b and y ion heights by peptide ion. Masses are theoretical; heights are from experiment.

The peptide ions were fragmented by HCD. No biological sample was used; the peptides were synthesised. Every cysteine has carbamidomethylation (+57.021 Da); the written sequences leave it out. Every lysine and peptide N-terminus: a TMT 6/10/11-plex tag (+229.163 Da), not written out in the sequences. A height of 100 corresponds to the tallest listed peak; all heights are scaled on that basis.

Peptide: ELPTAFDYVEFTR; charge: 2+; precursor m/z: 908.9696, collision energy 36
<pre>
175.119 Th, 15 [y1]
276.167 Th, 3 [y2]
359.213 Th, 100 [b1]
423.235 Th, 17 [y3]
472.297 Th, 56 [b2]
552.278 Th, 4 [y4]
569.350 Th, 3 [b3]
651.346 Th, 3 [y5]
670.397 Th, 9 [b4]
673.325 Th, 1 [y11^2]
741.434 Th, 15 [b5]
814.409 Th, 55 [y6]
888.503 Th, 5 [b6]
929.436 Th, 6 [y7]
1003.530 Th, 34 [b7]
1076.505 Th, 7 [y8]
1147.542 Th, 8 [y9]
1166.593 Th, 9 [b8]
1248.589 Th, 7 [y10]
1265.661 Th, 5 [b9]
1345.642 Th, 64 [y11]
1394.704 Th, 6 [b10]
1458.726 Th, 16 [y12]
1541.773 Th, 1 [b11]
1642.820 Th, 3 [b12]
</pre>

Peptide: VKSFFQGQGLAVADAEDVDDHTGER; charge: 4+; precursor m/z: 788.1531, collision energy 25
<pre>
719.416 Th, 33 [b9^2]
775.958 Th, 33 [b10^2]
811.477 Th, 100 [b11^2]
829.344 Th, 33 [y7]
861.011 Th, 33 [b12^2]
954.043 Th, 33 [b14^2]
</pre>

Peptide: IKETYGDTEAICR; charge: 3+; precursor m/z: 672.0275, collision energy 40
<pre>
175.119 Th, 95 [y1]
335.150 Th, 22 [y2]
343.254 Th, 37 [b1]
350.760 Th, 14 [b2^2]
415.281 Th, 36 [b3^2]
448.234 Th, 8 [y3]
465.805 Th, 31 [b4^2]
519.271 Th, 59 [y4]
547.337 Th, 11 [b5^2]
575.847 Th, 13 [b6^2]
633.361 Th, 100 [b7^2]
648.313 Th, 12 [y5]
683.885 Th, 32 [b8^2]
700.512 Th, 3 [b2]
748.406 Th, 48 [b9^2]
749.361 Th, 98 [y6]
783.924 Th, 15 [b10^2]
829.555 Th, 4 [b3]
836.414 Th, 7 [y12^2]
864.388 Th, 8 [y7]
921.409 Th, 25 [y8]
1084.473 Th, 16 [y9]
1185.521 Th, 16 [y10]
1265.714 Th, 6 [b7]
1314.563 Th, 12 [y11]
</pre>

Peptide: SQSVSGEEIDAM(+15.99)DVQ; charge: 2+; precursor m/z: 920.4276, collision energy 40
<pre>
147.076 Th, 68 [y1]
246.145 Th, 14 [y2]
317.202 Th, 27 [b1]
445.261 Th, 48 [b2]
532.293 Th, 98 [b3]
631.361 Th, 96 [b4]
718.393 Th, 56 [b5]
775.415 Th, 40 [b6]
904.457 Th, 85 [b7]
1033.500 Th, 100 [b8]
1146.584 Th, 10 [b9]
1261.611 Th, 29 [b10]
1332.648 Th, 5 [b11]
</pre>

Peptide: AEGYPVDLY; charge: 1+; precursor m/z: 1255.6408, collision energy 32
<pre>
301.207 Th, 15 [b1]
430.250 Th, 32 [b2]
487.271 Th, 62 [b3]
606.313 Th, 9 [y5]
650.335 Th, 100 [b4]
747.387 Th, 12 [b5]
769.377 Th, 1 [y6]
846.456 Th, 13 [b6]
961.483 Th, 62 [b7]
1074.567 Th, 8 [b8]
</pre>

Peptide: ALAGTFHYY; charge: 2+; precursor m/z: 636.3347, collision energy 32
<pre>
301.207 Th, 2 [b1]
345.145 Th, 8 [y2]
414.291 Th, 3 [b2]
464.266 Th, 58 [b7^2]
482.203 Th, 8 [y3]
485.328 Th, 4 [b3]
542.350 Th, 5 [b4]
545.798 Th, 14 [b8^2]
643.398 Th, 39 [b5]
790.466 Th, 100 [b6]
927.525 Th, 8 [b7]
</pre>